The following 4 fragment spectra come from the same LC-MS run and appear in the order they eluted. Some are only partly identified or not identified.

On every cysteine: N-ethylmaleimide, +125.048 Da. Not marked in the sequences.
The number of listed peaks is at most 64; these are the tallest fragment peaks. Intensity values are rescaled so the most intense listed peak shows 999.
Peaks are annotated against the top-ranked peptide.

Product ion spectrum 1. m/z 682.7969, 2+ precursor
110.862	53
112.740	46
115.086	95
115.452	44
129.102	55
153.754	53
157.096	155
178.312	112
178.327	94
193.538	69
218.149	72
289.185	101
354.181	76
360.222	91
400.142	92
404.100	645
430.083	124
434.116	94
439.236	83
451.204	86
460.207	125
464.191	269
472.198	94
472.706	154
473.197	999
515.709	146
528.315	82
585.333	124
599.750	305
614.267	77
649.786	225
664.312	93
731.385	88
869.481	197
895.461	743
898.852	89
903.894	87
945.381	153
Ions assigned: nothing assigned
Possible identities: unknown
Measured neutral mass: 1363.579 Da

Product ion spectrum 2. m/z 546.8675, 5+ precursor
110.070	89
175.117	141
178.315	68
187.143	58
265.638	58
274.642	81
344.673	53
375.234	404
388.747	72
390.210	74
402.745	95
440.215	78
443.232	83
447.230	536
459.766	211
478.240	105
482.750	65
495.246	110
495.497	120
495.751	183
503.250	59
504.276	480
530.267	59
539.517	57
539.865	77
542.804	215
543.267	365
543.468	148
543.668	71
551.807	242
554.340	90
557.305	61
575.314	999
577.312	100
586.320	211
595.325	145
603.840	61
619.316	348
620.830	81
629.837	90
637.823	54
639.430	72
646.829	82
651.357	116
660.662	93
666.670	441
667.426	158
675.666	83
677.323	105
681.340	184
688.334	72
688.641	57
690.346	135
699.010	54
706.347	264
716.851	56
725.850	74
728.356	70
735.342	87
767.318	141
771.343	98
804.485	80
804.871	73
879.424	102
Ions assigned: nothing assigned
Possible identities: unknown
Measured neutral mass: 2729.301 Da

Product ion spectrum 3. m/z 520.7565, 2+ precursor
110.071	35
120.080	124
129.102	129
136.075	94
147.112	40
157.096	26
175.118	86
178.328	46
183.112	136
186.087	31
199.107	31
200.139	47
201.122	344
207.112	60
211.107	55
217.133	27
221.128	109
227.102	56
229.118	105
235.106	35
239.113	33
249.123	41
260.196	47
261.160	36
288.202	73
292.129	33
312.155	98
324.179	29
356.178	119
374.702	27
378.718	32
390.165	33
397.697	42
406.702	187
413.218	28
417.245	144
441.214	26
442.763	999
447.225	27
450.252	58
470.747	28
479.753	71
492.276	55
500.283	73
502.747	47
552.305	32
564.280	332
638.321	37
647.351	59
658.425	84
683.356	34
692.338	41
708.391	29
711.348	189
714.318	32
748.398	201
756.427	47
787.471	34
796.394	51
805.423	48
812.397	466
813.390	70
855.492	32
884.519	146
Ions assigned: 120.08 -> immonium F; 175.12 -> y1; 201.12 -> a2; 211.11 -> b2-H2O; 221.13 -> int(TF-CO); 229.12 -> b2; 249.12 -> int(TF); 288.20 -> y2; 312.16 -> b3-H2O; 324.18 -> y5-CH4SO++; 356.18 -> y5++; 374.70 -> y6-CH4SO++; 397.70 -> y6-H2O++; 406.70 -> y6++; 417.25 -> y3; 500.28 -> y4-CH4SO; 564.28 -> y4; 647.35 -> y5-CH4SO; 711.35 -> y5; 748.40 -> y6-CH4SO; 812.40 -> y6
Possible identities:
1. EVTFM(ox)ELR, highly likely
Bonds covered: 6 of 7
Measured neutral mass: 1039.498 Da
Residues the ladder does not order: E1-V2

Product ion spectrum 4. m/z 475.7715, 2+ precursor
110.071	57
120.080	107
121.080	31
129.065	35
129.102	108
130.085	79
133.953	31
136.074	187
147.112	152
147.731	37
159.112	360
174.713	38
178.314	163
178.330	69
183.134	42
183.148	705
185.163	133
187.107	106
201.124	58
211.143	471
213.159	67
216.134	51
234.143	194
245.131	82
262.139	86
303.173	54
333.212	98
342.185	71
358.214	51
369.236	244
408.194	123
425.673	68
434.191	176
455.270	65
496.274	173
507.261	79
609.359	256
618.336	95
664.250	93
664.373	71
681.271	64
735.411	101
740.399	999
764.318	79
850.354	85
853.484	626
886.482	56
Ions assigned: nothing assigned
Possible identities: not identified
Measured neutral mass: 949.528 Da

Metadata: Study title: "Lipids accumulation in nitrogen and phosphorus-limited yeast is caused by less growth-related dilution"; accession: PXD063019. Species in the dataset: Yarrowia lipolytica and Rhodotorula toruloides. Sample details: strain: IFO0880; material: cells; method: label-free data-dependent acquisition, Orbitrap Fusion Lumos. For digestion, trypsin was used. Fragmentation = HCD.